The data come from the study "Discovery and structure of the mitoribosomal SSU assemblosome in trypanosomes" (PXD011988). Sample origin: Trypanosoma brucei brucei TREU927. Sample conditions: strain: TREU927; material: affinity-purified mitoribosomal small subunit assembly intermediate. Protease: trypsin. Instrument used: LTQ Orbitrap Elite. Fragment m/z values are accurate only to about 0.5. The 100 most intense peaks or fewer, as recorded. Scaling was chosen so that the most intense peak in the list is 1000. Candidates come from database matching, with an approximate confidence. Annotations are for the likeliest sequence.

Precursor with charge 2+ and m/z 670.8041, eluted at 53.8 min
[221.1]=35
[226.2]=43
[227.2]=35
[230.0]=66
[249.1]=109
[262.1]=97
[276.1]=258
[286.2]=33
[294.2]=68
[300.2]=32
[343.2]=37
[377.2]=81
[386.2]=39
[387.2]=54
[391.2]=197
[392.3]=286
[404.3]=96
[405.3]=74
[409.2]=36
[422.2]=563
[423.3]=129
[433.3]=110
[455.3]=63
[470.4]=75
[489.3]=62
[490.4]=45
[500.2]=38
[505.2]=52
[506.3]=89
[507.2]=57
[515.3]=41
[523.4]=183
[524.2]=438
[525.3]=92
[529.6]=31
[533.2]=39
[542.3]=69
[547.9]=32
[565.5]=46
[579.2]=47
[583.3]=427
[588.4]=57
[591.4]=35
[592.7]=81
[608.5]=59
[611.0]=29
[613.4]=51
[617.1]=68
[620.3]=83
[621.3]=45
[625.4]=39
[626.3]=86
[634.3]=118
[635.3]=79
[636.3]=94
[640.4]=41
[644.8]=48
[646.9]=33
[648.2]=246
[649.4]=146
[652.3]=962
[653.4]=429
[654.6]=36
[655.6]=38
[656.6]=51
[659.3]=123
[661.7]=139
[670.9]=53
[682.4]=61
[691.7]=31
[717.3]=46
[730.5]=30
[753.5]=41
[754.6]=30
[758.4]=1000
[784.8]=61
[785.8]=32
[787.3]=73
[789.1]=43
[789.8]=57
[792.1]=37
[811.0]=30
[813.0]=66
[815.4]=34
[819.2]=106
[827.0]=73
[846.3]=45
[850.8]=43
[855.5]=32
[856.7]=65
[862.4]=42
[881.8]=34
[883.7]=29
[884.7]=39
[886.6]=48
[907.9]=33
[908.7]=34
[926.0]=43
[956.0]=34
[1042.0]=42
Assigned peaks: y4 at 455.3, y5 +Q at 583.3, y6 +V at 682.4, b5 at 588.4, b6 +A at 659.3, b7 +V at 758.4, p-H2O^2+ at 661.7
Candidate: VEDPFAVQASDY (90%)
Mods: none
Explained intensity: 19%
Cleavages seen: 4 of 11
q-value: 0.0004
Protein match: Uncharacterized protein (Tb03.27F10.650, Q57WW5)
Protein positions: 177-188
Taxon: Trypanosoma brucei
Precursor neutral mass: 1339.594 Da